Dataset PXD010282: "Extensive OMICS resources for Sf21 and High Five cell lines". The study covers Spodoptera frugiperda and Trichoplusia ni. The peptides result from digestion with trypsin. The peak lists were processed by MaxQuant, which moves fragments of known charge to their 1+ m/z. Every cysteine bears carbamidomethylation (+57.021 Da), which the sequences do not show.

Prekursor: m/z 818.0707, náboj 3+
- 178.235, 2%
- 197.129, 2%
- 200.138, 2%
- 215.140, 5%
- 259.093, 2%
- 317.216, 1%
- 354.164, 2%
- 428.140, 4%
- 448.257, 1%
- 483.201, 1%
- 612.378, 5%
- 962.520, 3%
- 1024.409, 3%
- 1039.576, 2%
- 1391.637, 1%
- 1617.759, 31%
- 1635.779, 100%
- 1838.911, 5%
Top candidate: EIEEIAEDLENQHVQQVMGIK - 60%
Observed mass: 2451.190 Da
Fragment annotation: {"y16": 1838.911, "a2": 215.140, "y9": 1039.576, "b3-H2O": 354.164, "y3": 317.216, "b4-H2O": 483.201, "y4": 448.257}